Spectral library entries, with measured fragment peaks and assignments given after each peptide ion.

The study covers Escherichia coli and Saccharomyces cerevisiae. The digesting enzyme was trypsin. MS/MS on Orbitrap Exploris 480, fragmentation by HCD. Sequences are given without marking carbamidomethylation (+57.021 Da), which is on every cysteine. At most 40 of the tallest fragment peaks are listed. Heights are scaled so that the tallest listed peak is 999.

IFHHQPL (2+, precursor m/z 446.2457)
120.081 712 imm F
132.101 85 y1+
155.094 65
165.102 132
183.149 57
209.093 62
229.154 999 y2+
233.165 351 a2+
247.131 49 internal HH-CO
258.097 64
266.125 361 internal HQ
275.125 334 internal HH
276.656 92
285.137 61 internal FH
307.656 80 y5-NH3++
316.168 59 y5++
332.170 94 b5++
339.203 129 y3-H2O+
381.192 95 y6-NH3++
385.174 272
386.171 61
389.704 115 y6++
398.219 246 b3+
403.183 265 internal HHQ
422.193 157 internal FHH
431.178 72
459.235 129
477.245 54 y4-NH3+
494.269 83 y4+
507.283 128 a4+
535.278 145 b4+
550.253 236 internal FHHQ
552.306 107
578.246 58
598.268 71
614.303 51 y5-NH3+
631.328 121 y5+
663.335 242 b5+
761.376 54 y6-NH3+
778.400 75 y6+
Assignment confidence: 0.99

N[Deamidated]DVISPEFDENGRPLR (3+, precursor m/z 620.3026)
120.081 30 imm F
158.046 50
175.119 105 y1+
185.056 57
185.092 32 internal SP
185.165 67 internal VI-CO
201.124 33 internal IS
203.067 42 a2+
213.160 25 internal VI
227.102 56 internal PE
231.061 415 b2+
231.089 27
284.124 40
302.134 172 a3+
314.134 30 internal SPE
318.096 33
330.130 276 b3+
356.716 29 y6++
385.257 79 y3+
421.236 175 y7++
443.890 51
478.753 25 y8++
489.196 28 internal PEFD
502.251 27
552.282 163 y9++
587.313 37
616.807 61 y10++
656.816 99 y11-NH3++
665.331 617 y11++
693.842 34
699.843 49 y12-H2O++
700.336 75 y12-NH3++
708.846 999 y12++
756.391 40 y13-H2O++
756.878 32 y13-NH3++
765.389 529 y13++
814.924 98 y14++
824.435 34 y7-NH3+
939.462 37 y8-NH3+
1086.531 38 y9-NH3+
Assignment confidence: 0.98

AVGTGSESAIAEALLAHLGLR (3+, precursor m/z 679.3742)
120.081 180
120.357 89
131.082 103
143.118 999 a2+
171.113 337 b2+
228.802 98
458.309 101 y4+
466.761 91
486.561 97
582.351 110 y11++
595.366 234 y5+
616.669 120
627.868 105
666.401 337 y6+
674.410 113 y13++
729.972 109
762.434 115
779.485 276 y7+
892.567 208 y8+
934.000 173
963.611 223 y9+
1092.650 185 y10+
1163.693 499 y11+
Assignment confidence: 0.99

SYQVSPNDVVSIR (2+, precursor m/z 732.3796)
129.066 29
136.076 110 imm Y
159.092 31
175.119 117 y1+
182.129 30
183.113 42
200.139 115 internal QV-CO
210.123 34
211.107 25
223.108 604 a2+
228.134 92 internal QV
251.102 279 b2+
268.129 51
292.129 69 internal YQ
297.156 68 internal QVS-H2O
298.140 59
315.165 39 internal QVS
320.125 28
327.129 30 internal PND
375.234 107 y3+
379.161 400 b3+
414.163 25 internal SPND
421.171 25
426.199 29 internal PNDV
450.250 105 y8++
474.302 74 y4+
478.233 55 b4+
573.372 184 y5+
598.325 122 y11-H2O++
688.401 55 y6+
802.441 51 y7+
882.466 29 y8-NH3+
899.495 812 y8+
956.515 27
969.507 45 y9-NH3+
986.526 999 y9+
1000.483 23
1085.594 471 y10+
1196.630 60 y11-NH3+
1213.649 77 y11+
Assignment confidence: 0.99

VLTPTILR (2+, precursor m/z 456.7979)
120.081 46
136.076 92
171.113 91 internal TP-CO
175.119 182 y1+
181.098 43 internal TP-H2O
183.112 40
185.165 954 a2+
187.144 62 internal LT-CO
199.108 69 internal TP
213.160 593 b2+
215.139 110 internal LT
271.177 51 y2-NH3+
288.202 73 y2+
300.197 521 y5++
312.191 37 internal LTP
314.207 121 b3+
320.196 91
341.717 199 y6-H2O++
350.722 90 y6++
355.714 40
398.259 115 y7-H2O++
401.289 105 y3+
447.792 54 parent-H2O++
484.317 34
502.337 266 y4+
512.320 54
581.374 40 y5-H2O+
582.366 50 y5-NH3+
599.388 999 y5+
599.509 56
639.385 35
656.407 188
657.419 58
683.414 33 y6-NH3+
684.338 46
700.435 886 y6+
710.415 110
795.505 54 y7-H2O+
813.520 148 y7+
912.453 31
Assignment confidence: 0.99

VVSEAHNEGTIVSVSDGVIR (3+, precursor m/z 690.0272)
136.076 96
159.113 140 internal VS-CO
171.149 353 a2+
175.119 120 y1+
185.165 37
187.108 125 internal VS
187.145 41
199.144 190 b2+
425.178 38 internal SEAH
444.293 366 y4+
490.228 38
503.735 87 b10-H2O++
512.740 52 b10++
546.277 77
555.284 48
559.320 153 y5+
623.312 69 b6+
646.352 645 y6+
737.360 50 b7+
745.421 293 y7+
808.325 77
823.437 81
824.443 130
826.338 50
832.452 999 y8+
866.401 78 b8+
923.425 67 b9+
925.411 43
931.519 420 y9+
935.467 74 y18++
980.458 53
1006.459 410 b10-H2O+
1024.468 406 b10+
1038.500 42
1044.580 71
1119.542 153 b11-H2O+
1137.551 169 b11+
1207.576 40
1236.620 43 b12+
1305.648 61 b13-H2O+
Assignment confidence: 0.99